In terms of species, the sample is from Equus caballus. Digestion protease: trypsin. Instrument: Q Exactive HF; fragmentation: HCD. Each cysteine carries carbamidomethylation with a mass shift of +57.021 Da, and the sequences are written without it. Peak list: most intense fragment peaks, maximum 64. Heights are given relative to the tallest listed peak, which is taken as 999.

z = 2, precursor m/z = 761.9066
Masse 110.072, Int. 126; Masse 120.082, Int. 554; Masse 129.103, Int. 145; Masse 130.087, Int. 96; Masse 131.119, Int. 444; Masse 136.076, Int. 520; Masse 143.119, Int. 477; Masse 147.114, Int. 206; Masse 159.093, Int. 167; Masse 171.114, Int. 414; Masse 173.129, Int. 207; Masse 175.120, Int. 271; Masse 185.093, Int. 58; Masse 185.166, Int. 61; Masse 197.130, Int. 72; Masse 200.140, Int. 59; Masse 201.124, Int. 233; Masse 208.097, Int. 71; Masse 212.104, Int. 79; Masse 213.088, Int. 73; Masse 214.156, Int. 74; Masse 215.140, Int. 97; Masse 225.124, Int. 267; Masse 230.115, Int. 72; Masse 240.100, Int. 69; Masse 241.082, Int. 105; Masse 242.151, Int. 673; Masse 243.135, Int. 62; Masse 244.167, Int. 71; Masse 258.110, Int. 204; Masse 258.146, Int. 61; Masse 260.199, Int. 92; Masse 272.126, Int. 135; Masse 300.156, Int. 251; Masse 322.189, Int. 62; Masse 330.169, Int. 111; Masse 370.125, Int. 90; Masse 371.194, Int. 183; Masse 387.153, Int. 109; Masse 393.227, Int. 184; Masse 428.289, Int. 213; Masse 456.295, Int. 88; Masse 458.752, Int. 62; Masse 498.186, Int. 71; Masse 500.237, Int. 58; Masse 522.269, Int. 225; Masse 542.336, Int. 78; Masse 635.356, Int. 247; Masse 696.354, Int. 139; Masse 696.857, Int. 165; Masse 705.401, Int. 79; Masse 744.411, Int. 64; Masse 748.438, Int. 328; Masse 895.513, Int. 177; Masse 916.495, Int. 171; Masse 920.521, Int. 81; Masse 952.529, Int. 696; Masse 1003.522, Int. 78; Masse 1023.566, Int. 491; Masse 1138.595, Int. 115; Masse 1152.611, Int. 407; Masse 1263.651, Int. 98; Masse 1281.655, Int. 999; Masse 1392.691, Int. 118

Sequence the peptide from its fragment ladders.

With a charge of 2+, the precursor at m/z 761.9066 amounts to 1521.799 Da as a neutral molecule.

Start at 19.018 (water plus a proton) and follow the y series from the C-terminus:
y1 175.120: +156.102 = R
y2 322.189: +147.069 = F
y3 393.227: +71.038 = A
y4 522.269: +129.042 = E
y5 635.356: +113.087 = L/I
y6 748.438: +113.082 = L/I
y7 895.513: +147.075 = F
y8 952.529: +57.016 = G
y9 1023.566: +71.037 = A
y10 1152.611: +129.045 = E
y11 1281.655: +129.044 = E
From the last y ion to the intact peptide (MH+): 241.15 = possibly L/I + Q (order not shown)

b ladder, read from the N-terminal end, beginning with a proton (1.007):
b2 242.151: +241.144 = possibly L/I + Q (order not shown)
b3 371.194: +129.043 = E
b4 500.237: +129.043 = E

These steps get as far as {241.144}EEAGFLLEAFR, leaving the gaps open. I and L are not distinguished.

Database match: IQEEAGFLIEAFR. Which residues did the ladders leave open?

The gap of 241.144 is IQ, calculated 241.143.
Peptide mass: 1521.783 Da (calculated).

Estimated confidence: 99%
Peaks accounted for:
1281.655 y11
952.529 y8
242.151 b2
120.082 imm. F
1023.566 y9
1152.611 y10
748.438 y6
175.120 y1
225.124 b2-NH3
635.356 y5
522.269 y4
258.110 int QE
393.227 y3
371.194 b3
895.513 y7
696.857 y12-H2O^2 13C
696.354 y12-H2O^2
1392.691 y12-NH3
387.153 int QEE
1263.651 y11-H2O
215.140 int IE-CO
214.156 a2
230.115 int QE-CO
240.100 int QE-H2O
322.189 y2
243.135 int IE
500.237 b4